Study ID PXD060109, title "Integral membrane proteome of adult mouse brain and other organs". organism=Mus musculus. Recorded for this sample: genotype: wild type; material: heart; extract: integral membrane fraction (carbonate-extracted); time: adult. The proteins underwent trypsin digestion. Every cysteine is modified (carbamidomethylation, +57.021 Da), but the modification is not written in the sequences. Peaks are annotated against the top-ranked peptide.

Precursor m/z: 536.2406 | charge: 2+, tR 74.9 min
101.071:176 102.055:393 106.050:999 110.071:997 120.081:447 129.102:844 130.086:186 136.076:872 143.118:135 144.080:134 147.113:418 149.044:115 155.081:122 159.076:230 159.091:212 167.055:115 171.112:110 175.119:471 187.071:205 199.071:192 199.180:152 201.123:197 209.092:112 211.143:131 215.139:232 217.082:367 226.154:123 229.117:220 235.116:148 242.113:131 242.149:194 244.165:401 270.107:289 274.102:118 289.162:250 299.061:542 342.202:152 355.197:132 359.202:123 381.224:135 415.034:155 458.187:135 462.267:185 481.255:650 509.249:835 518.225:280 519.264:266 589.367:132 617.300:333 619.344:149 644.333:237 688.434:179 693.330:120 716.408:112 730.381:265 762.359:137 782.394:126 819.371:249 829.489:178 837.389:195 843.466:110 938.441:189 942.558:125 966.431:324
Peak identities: 106.05: y1+; 509.25: b4+; 693.33: b6+; 837.39: b8+; 966.43: b9+; 217.08: y2-H2O+; 274.10: y3-H2O+; 762.36: b7-H2O+; 819.37: b8-H2O+; 481.26: a4+; 938.44: a9+; 458.19: PSSGE internal; 101.07: imm Q; 102.06: imm E; 110.07: imm H; 120.08: imm F
Ranking:
  [Gln->pyro-Glu]-QFLHPSSGES	90%
Modifications: cyclisation to pyroglutamate on the N-terminus; Formula: C47H66N12O17; Monoisotopic mass: 1070.4669 Da; Bond coverage: 4 of 9; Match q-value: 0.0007; From protein: Mitofusin-1 (Mfn1, Q811U4); Position in protein: 732-741; Organism: Mus musculus; Precursor neutral mass: 1070.467 Da; Order taken from the database: Q1-H4, P5-S6, S7-G8